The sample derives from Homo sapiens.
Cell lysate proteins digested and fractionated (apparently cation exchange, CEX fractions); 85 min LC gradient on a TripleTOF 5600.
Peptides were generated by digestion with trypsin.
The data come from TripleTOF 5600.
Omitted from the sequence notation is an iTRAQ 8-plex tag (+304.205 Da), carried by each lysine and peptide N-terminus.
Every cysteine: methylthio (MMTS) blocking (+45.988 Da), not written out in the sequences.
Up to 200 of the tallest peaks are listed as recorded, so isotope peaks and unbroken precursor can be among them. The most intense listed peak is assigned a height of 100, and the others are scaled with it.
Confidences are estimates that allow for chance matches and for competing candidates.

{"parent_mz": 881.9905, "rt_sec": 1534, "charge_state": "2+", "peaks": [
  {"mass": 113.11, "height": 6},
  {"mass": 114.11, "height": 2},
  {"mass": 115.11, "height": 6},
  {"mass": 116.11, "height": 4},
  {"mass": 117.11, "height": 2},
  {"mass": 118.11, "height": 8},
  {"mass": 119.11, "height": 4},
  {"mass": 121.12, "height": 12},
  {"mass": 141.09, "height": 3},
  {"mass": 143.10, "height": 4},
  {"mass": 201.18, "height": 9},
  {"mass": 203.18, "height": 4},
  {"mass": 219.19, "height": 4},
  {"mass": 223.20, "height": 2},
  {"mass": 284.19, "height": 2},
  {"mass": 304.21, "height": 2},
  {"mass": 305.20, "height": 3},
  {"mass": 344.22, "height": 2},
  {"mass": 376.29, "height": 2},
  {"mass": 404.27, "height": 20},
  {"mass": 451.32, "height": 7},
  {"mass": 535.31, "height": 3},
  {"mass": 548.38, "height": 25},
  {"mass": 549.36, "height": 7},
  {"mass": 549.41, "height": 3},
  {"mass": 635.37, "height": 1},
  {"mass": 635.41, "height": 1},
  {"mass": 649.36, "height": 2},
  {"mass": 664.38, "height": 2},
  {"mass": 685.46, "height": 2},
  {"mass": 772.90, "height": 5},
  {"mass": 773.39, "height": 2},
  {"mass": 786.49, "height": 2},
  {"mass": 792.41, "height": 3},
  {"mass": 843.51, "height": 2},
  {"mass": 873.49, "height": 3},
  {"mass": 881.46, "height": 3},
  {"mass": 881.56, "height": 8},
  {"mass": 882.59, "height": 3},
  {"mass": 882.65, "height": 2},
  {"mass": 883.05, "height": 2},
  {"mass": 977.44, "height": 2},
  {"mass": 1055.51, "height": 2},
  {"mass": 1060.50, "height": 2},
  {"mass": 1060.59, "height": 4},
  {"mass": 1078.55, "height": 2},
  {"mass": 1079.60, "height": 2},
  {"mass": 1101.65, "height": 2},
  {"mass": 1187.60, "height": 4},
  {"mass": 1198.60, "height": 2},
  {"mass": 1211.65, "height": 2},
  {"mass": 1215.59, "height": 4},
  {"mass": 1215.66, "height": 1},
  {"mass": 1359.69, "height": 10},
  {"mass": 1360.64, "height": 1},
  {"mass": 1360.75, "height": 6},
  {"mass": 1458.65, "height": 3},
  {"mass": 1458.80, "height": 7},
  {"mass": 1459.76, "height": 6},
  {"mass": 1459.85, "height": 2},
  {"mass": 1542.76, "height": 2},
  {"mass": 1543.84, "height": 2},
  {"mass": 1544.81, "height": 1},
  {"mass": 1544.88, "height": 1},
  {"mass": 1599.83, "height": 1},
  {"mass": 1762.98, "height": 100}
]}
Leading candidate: VMQEQGTHPK, probability 0.99
Error: +0.4 ppm; Explained intensity: 36%; Backbone bonds with an ion: 8 of 9; Measured neutral mass: 1761.966 Da; Residues whose order the peaks leave open: Q3-E4
Ions assigned: 113.11 = reporter, 114.11 = reporter, 115.11 = reporter, 116.11 = reporter, 117.11 = reporter, 118.11 = reporter, 119.11 = reporter, 121.12 = reporter, 376.29 = a1, 404.27 = b1, 451.32 = y1, 535.31 = b2, 548.38 = y2, 635.37 = a3, 786.49 = y4, 792.41 = b4, 843.51 = y5, 873.49 = p-NH3^2, 1078.55 = b7, 1198.60 = b8-NH3, 1211.65 = y8-NH3, 1215.59 = b8, 1359.69 = y9